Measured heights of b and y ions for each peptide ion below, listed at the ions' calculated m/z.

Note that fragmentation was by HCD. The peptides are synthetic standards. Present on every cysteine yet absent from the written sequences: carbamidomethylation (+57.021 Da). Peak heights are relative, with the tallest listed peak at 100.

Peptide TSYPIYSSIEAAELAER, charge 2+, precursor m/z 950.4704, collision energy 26
(175.119 5) y(1)
(189.087 6) b(2)
(304.162 5) y(2)
(352.150 6) b(3)
(375.199 11) y(3)
(449.203 12) b(4)
(488.283 9) y(4)
(562.287 9) b(5)
(617.325 11) y(5)
(669.830 3) y(12)^2+
(688.362 17) y(6)
(725.350 4) b(6)
(726.372 2) y(13)^2+
(759.400 25) y(7)
(774.899 100) y(14)^2+
(812.383 2) b(7)
(856.430 46) y(15)^2+
(888.442 42) y(8)
(899.415 1) b(8)
(1001.526 20) y(9)
(1088.558 36) y(10)
(1141.541 1) b(10)
(1175.590 70) y(11)
(1338.654 67) y(12)
(1451.738 11) y(13)
(1548.790 40) y(14)
(1711.854 1) y(15)

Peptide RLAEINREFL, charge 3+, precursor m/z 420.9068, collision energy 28
(132.102 85) y(1)
(270.192 14) b(2)
(279.170 4) y(2)
(341.230 32) b(3)
(427.254 41) b(7)^2+
(470.272 100) b(4)
(491.775 70) b(8)^2+
(564.314 12) y(4)
(565.309 20) b(9)^2+
(583.356 8) b(5)
(678.357 51) y(5)
(697.399 7) b(6)
(791.441 8) y(6)

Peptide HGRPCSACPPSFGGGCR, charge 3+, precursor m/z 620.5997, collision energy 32
(175.119 9) y(1)
(348.156 3) b(6)^2+
(351.189 3) b(3)
(383.674 13) b(7)^2+
(419.187 18) y(8)^2+
(449.193 3) y(4)
(463.690 57) b(8)^2+
(467.714 100) y(9)^2+
(506.214 23) y(5)
(512.216 11) b(9)^2+
(547.729 3) y(10)^2+
(560.742 4) b(10)^2+
(604.258 3) b(11)^2+
(653.282 16) y(6)
(740.314 26) y(7)
(766.341 13) b(7)
(833.356 2) y(15)^2+
(837.367 67) y(8)
(861.867 13) y(16)^2+
(926.372 28) b(8)
(934.420 53) y(9)
(1094.451 3) y(10)

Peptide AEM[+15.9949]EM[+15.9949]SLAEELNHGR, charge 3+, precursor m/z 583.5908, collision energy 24
(175.119 1) y(1)
(185.103 1) y(3)^2+
(201.087 39) b(2)
(232.140 4) y(2)
(242.125 1) y(4)^2+
(298.667 3) y(5)^2+
(348.122 11) b(3)
(363.188 4) y(6)^2+
(369.199 4) y(3)
(427.709 5) y(7)^2+
(463.228 12) y(8)^2+
(477.165 4) b(4)
(483.242 10) y(4)
(519.770 7) y(9)^2+
(563.286 25) y(10)^2+
(596.326 7) y(5)
(624.200 3) b(5)
(636.804 25) y(11)^2+
(701.325 54) y(12)^2+
(711.232 3) b(6)
(725.369 6) y(6)
(759.316 1) b(13)^2+
(774.843 100) y(13)^2+
(824.316 2) b(7)
(839.364 3) y(14)^2+
(854.411 6) y(7)
(895.354 1) b(8)
(925.449 7) y(8)
(1024.396 1) b(9)
(1038.533 1) y(9)
(1125.565 1) y(10)
(1153.439 1) b(10)

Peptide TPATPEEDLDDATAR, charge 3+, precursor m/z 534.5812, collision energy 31
(175.119 30) y(1)
(199.108 74) b(2)
(246.156 6) y(2)
(270.145 11) b(3)
(347.204 7) y(3)
(371.193 51) b(4)
(418.241 36) y(4)
(468.245 4) b(5)
(533.268 50) y(5)
(597.288 34) b(6)
(648.295 75) y(6)
(666.799 3) y(12)^2+
(726.330 17) b(7)
(761.379 7) y(7)
(841.357 100) b(8)
(876.406 3) y(8)
(954.441 3) b(9)
(1069.468 2) b(10)

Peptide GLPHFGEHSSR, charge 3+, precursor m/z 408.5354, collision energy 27
(171.113 13) b(2)
(175.119 3) y(1)
(243.625 9) y(4)^2+
(262.151 4) y(2)
(268.166 1) b(3)
(308.146 1) y(5)^2+
(336.657 7) y(6)^2+
(349.183 20) y(3)
(405.224 1) b(4)
(410.191 41) y(7)^2+
(438.212 1) b(8)^2+
(478.720 94) y(8)^2+
(486.242 8) y(4)
(527.247 100) y(9)^2+
(615.284 3) y(5)
(672.306 21) y(6)
(738.357 2) b(7)
(819.374 43) y(7)
(956.433 3) y(8)

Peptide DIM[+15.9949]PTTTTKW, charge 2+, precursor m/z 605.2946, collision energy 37
(205.097 52) y(1)
(229.118 100) b(2)
(333.192 37) y(2)
(376.154 28) b(3)
(434.240 21) y(3)
(535.287 12) y(4)
(636.335 17) y(5)
(737.383 13) y(6)
(834.436 68) y(7)
(981.471 6) y(8)

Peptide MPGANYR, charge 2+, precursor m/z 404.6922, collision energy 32
(175.119 7) y(1)
(229.101 2) b(2)
(286.122 1) b(3)
(338.182 3) y(2)
(339.172 83) y(6)^2+
(452.225 6) y(3)
(523.262 14) y(4)
(580.284 100) y(5)
(677.337 81) y(6)

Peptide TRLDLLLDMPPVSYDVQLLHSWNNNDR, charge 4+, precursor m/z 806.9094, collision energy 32
(175.119 29) y(1)
(186.124 2) b(3)^2+
(290.146 5) y(2)
(404.189 6) y(3)
(518.232 5) y(4)
(521.726 13) y(8)^2+
(578.268 5) y(9)^2+
(584.823 5) b(10)^2+
(599.351 5) b(5)
(632.275 15) y(5)
(634.810 4) y(10)^2+
(686.333 45) y(17)^3+
(698.839 10) y(11)^2+
(712.435 6) b(6)
(718.684 11) y(18)^3+
(748.374 15) y(12)^2+
(805.887 20) y(13)^2+
(807.932 29) b(14)^2+
(818.354 19) y(6)
(887.419 27) y(14)^2+
(905.386 48) y(7)
(914.979 4) b(16)^2+
(930.935 87) y(15)^2+
(940.546 27) b(8)
(980.469 32) y(16)^2+
(1028.995 100) y(17)^2+
(1042.445 47) y(8)
(1071.587 14) b(9)
(1077.522 10) y(18)^2+
(1155.529 20) y(9)
(1168.639 46) b(10)
(1268.613 15) y(10)
(1396.672 10) y(11)
(1495.740 5) y(12)